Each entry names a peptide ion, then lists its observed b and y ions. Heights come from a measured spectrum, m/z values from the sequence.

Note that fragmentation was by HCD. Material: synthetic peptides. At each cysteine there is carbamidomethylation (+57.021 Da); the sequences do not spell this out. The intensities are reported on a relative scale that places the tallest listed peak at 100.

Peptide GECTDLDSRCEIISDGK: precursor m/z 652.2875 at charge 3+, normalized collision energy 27
147.113		9 y1
187.071		21 b2
204.134		14 y2
319.161		4 y3
347.102		13 b3
406.193		9 y4
519.277		8 y5
539.271		2 y9²⁺
563.177		2 b5
582.788		30 y10²⁺
632.361		4 y6
640.301		23 y11²⁺
676.261		2 b6
696.843		19 y12²⁺
754.357		40 y13²⁺
761.404		4 y7
804.880		72 y14²⁺
884.896		100 y15²⁺
921.435		3 y8
1077.536		2 y9

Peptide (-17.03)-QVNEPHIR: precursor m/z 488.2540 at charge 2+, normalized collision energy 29
175.119		12 y1
211.108		7 b2
261.661		16 y4²⁺
288.203		11 y2
325.151		36 b3
383.204		9 y6²⁺
425.262		9 y3
432.738		1 y7²⁺
454.193		9 b4
522.315		100 y4
651.357		7 y5
688.305		6 b6
765.400		5 y6
801.389		2 b7

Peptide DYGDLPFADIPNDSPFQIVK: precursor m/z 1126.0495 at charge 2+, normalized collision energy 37
147.113		11 y1
246.181		12 y2
279.098		70 b2
336.119		55 b3
359.265		12 y3
451.146		66 b4
564.230		16 b5
634.392		4 y5
661.283		2 b6
731.445		52 y6
818.477		38 y7
933.504		7 y8
994.415		4 b9
1047.547		7 y9
1144.600		100 y10
1257.684		12 y11
1372.711		9 y12
1443.748		5 y13
1687.869		5 y15

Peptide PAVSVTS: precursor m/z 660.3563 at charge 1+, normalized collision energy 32
169.097		100 b2
207.098		15 y2
268.166		86 b3
355.198		64 b4
393.198		4 y4
454.266		20 b5
492.266		2 y5
555.314		7 b6

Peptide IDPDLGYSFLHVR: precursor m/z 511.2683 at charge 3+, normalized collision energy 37
175.119		47 y1
206.127		23 y3²⁺
229.118		69 b2
262.669		10 y4²⁺
274.187		39 y2
326.171		23 b3
336.203		10 y5²⁺
379.719		18 y6²⁺
411.246		100 y3
441.198		3 b4
461.251		10 y7²⁺
489.761		20 y8²⁺
524.330		62 y4
546.303		7 y9²⁺
603.817		4 y10²⁺
652.343		3 y11²⁺
671.399		44 y5
758.431		91 y6
921.494		27 y7
978.516		90 y8
1091.600		23 y9
1206.627		19 y10

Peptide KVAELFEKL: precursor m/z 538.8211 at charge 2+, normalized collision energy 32
132.102		22 y1
228.171		19 b2
260.197		74 y2
299.208		11 b3
389.239		26 y3
428.250		11 b4
536.308		30 y4
541.334		26 b5
649.392		22 y5
688.403		30 b6
778.435		15 y6
817.445		52 b7
849.472		100 y7
945.540		11 b8
948.540		41 y8

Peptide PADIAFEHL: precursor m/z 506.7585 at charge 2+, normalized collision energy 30
132.102		8 y1
169.097		65 b2
269.161		92 y2
284.124		100 b3
397.208		19 b4
398.203		27 y3
441.211		30 b8²⁺
468.245		14 b5
545.272		28 y4
615.314		5 b6
616.309		59 y5
729.393		27 y6
744.356		11 b7
844.420		73 y7
881.415		2 b8
915.457		62 y8

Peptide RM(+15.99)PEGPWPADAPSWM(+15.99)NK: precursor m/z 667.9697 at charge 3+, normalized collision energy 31
131.081		2 y2²⁺
147.113		15 y1
261.156		7 y2
294.134		6 b5²⁺
304.144		8 b2
341.155		3 y5²⁺
342.660		12 b6²⁺
389.681		23 y6²⁺
408.191		14 y3
435.700		13 b7²⁺
484.226		11 b8²⁺
519.745		2 b9²⁺
530.239		14 b4
566.758		21 y10²⁺
577.258		3 b10²⁺
587.261		62 b5
594.270		11 y4
681.302		11 y5
684.313		6 b6
778.355		92 y6
849.392		21 y7
870.393		100 b7
928.398		3 b16²⁺
964.419		31 y8
1035.456		17 y9
1132.509		23 y10
1153.510		5 b10
1224.547		3 b11

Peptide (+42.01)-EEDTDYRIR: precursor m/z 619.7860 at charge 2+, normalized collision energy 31
175.119		18 y1
288.203		5 y2
301.103		4 b2
304.187		100 y4²⁺
361.701		4 y5²⁺
412.225		53 y6²⁺
416.130		4 b3
469.738		19 y7²⁺
534.259		25 y8²⁺
607.367		5 y4
722.394		3 y5
951.369		7 b7
1064.453		3 b8

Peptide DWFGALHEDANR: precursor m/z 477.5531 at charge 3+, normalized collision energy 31
175.119		10 y1
289.162		2 y2
302.114		39 b2
360.199		27 y3
371.167		86 y6²⁺
427.709		24 y7²⁺
463.228		14 y8²⁺
475.226		25 y4
491.739		67 y9²⁺
565.273		100 y10²⁺
604.269		65 y5
741.327		60 y6
854.411		10 y7
925.449		4 y8
982.470		4 y9

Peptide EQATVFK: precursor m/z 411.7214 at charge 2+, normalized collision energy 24
147.113		30 y1
258.108		7 b2
283.171		2 y5²⁺
294.181		89 y2
347.200		2 y6²⁺
393.250		49 y3
494.297		54 y4
565.334		100 y5
693.393		3 y6

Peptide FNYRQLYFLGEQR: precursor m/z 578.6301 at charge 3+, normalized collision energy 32
175.119		6 y1
262.119		7 b2
301.666		3 y5²⁺
303.178		25 y2
355.174		4 b5²⁺
375.201		1 y6²⁺
411.716		4 b6²⁺
432.220		7 y3
456.732		1 y7²⁺
489.242		100 y4
493.248		2 b7²⁺
581.283		4 b4
602.326		63 y5
655.354		4 y10²⁺
709.342		13 b5
736.886		22 y11²⁺
749.394		61 y6
793.907		15 y12²⁺
822.426		36 b6
912.457		17 y7
985.489		33 b7
1025.542		1 y8
1132.557		19 b8